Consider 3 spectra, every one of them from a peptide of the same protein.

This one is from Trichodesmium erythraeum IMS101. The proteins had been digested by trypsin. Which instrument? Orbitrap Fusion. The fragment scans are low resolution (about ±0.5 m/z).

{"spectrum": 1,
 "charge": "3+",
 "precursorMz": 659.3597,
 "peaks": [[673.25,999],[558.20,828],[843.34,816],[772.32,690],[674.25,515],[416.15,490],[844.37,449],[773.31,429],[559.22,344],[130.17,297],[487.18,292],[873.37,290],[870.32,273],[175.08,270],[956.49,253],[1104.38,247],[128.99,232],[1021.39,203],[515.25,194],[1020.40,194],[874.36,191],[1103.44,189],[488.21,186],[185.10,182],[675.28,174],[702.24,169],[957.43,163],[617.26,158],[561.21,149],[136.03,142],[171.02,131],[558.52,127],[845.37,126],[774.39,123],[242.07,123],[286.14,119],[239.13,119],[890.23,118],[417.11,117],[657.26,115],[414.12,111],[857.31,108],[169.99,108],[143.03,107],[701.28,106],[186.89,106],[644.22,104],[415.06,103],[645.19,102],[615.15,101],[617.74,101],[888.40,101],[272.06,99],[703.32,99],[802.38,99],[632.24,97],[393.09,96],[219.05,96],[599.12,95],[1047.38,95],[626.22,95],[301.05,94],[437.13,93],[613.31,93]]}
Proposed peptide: IKEMATQAFLAVDAAGLAR, probability 99%
Assigned peaks: y1 = 175.08; y4 = 416.15; y5 = 487.18; y6 = 558.20; y7 = 673.25; y8 = 772.32; y9 = 843.34; y10 = 956.49; y11 = 1103.44; y14++ = 702.24; b2 = 242.07; b7 = 802.38; b8 = 873.37; b8++ = 437.13; b9 = 1020.40; b6-NH3 = 657.26; y4 M+1 = 417.11; y8 M+1 = 773.31; y9 M+1 = 844.37; b8 M+1 = 874.36; y10 M+1 = 957.43

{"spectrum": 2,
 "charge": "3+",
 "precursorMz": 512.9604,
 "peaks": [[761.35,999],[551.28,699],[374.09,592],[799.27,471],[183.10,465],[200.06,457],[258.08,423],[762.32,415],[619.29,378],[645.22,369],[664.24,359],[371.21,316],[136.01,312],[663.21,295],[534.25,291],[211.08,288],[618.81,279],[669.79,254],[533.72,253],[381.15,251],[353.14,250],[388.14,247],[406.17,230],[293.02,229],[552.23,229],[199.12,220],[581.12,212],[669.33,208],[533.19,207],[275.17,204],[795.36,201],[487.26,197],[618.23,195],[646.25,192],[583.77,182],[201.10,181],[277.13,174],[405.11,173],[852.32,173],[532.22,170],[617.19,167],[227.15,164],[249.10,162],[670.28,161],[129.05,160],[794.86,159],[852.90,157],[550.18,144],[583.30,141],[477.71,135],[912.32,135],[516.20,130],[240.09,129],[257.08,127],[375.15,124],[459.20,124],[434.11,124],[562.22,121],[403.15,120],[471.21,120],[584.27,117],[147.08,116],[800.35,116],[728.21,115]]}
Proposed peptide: EKYELIPIYIQK, probability 99%
Assigned peaks: y1 = 147.08; y2 = 275.17; y3 = 388.14; y4 = 551.28; y5 = 664.24; y6 = 761.35; y6++ = 381.15; b2 = 258.08; b3++ = 211.08; b4 = 550.18; b5 = 663.21; y1-H2O = 129.05; y2-H2O = 257.08; y4-NH3 = 534.25; b5-H2O = 645.22; y4-H2O or b4-NH3 = 533.19; imm. Y = 136.01; y4 M+1 = 552.23; y6 M+1 = 762.32

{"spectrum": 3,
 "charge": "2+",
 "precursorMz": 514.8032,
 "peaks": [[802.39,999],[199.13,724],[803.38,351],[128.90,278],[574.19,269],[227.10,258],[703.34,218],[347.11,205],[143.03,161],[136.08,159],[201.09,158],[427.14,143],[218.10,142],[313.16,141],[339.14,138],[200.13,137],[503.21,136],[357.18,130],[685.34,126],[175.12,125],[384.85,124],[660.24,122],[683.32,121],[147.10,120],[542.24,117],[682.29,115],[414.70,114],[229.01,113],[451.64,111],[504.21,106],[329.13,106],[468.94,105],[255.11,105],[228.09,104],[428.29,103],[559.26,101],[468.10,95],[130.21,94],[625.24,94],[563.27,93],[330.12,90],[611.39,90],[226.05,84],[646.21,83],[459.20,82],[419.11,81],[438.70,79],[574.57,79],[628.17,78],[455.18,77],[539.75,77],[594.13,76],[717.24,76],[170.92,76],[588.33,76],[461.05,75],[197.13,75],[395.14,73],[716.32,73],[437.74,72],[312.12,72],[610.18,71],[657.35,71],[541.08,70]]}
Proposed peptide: IIVEAGVEAK, probability 99%
Assigned peaks: y1 = 147.10; y2 = 218.10; y3 = 347.11; y5 = 503.21; y6 = 574.19; y7 = 703.34; y8 = 802.39; b2 = 227.10; b4 = 455.18; b7 = 682.29; y2-NH3 = 201.09; y3-H2O = 329.13; y7-H2O = 685.34; a2 = 199.13; y8 M+1 = 803.38

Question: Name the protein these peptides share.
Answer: D-alanine--D-alanine ligase (ddl, Q10X06).

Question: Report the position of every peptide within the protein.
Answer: EKYELIPIYIQK (38-49), IIVEAGVEAK (228-237), IKEMATQAFLAVDAAGLAR (291-309).

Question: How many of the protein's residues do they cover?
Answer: 41 of 366 residues; coverage 11%.